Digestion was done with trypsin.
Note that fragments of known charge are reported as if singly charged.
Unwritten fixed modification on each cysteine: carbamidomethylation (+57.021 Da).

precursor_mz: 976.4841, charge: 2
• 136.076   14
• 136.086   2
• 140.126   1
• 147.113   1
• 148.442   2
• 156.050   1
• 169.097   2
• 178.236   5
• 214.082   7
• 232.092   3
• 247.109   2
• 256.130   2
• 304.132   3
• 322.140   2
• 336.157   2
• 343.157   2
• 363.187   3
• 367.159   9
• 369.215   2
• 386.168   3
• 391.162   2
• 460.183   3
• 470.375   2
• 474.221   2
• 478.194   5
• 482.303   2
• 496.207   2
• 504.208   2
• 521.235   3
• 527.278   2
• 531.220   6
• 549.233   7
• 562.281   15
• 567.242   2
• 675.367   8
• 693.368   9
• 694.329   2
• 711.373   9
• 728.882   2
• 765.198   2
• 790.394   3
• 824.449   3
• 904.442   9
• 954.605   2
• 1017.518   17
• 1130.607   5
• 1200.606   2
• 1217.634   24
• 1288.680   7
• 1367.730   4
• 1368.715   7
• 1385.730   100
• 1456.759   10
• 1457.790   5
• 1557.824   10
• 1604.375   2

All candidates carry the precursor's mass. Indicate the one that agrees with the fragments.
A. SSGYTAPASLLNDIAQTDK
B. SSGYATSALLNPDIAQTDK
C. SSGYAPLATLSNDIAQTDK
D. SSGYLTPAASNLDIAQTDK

Answer A: SSGYTAPASLLNDIAQTDK. b and y ions matched to peaks: 18 for A, 10 for B, 8 for C and 8 for D.

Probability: 99%
Matched peaks:
136.076: Y immonium
147.113: y1
169.097: int. AP
214.082: b3-18
232.092: b3
256.130: int. PAS
304.132: int. GYT-18
322.140: int. GYT
336.157: int. YTA
363.187: y3
369.215: int. PASL
474.221: y4-17
478.194: b5-18
496.207: b5
549.233: b6-18
562.281: y5
567.242: b6
675.367: y6
693.368: y13^2
728.882: y14^2
790.394: y7
904.442: y8
1017.518: y9
1130.607: y10
1200.606: y11-17
1217.634: y11
1288.680: y12
1367.730: y13-18
1368.715: y13-17
1385.730: y13
1456.759: y14
1557.824: y15